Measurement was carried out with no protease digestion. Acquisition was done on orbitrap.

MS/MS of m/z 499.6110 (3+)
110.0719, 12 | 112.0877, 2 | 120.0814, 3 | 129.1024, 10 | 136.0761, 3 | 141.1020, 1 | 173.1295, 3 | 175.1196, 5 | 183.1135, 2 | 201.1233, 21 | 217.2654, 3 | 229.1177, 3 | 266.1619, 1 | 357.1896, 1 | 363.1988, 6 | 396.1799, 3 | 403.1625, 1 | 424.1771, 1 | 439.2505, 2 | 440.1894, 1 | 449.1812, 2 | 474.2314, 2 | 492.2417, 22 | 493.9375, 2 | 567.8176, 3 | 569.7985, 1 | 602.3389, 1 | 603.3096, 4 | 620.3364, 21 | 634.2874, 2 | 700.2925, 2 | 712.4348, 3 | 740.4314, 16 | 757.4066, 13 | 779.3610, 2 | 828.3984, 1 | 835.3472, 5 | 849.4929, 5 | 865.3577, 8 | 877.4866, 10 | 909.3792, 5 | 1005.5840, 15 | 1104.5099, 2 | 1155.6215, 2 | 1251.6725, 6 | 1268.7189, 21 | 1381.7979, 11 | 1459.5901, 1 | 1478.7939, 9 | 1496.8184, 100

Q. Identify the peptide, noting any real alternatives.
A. DIIRLEHKETSR - very high, 99%

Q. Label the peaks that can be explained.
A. p (1496.8184); y_4 (492.2417); a_2 (201.1233); y_5 (620.3364); y_10 (1268.7189); b_6 (740.4314); b_8 (1005.5840); y_6 (757.4066); Imm-H (110.0719); y_11 (1381.7979); b_7 (877.4866); y_10-NH3 (1251.6725); y_3 (363.1988); a_7 (849.4929); y_1 (175.1196); y_5-NH3 (603.3096); a_6 (712.4348); b_9^2 (567.8176); b_2 (229.1177); y_9 (1155.6215); b_7^2 (439.2505); y_4-H2O (474.2314); Imm-R-NH3 (112.0877); p-NH3^3 (493.9375); y_9-NH3^2 (569.7985); internal HK (266.1619)

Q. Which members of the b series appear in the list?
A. b2, b6, b7, b8 and b9.

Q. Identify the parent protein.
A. Protein O-mannosyl-transferase 2 (POMT2, Q9UKY4), residues 410 to 421.

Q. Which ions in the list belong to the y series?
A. y1, y3, y4, y5, y6, y9, y10 and y11.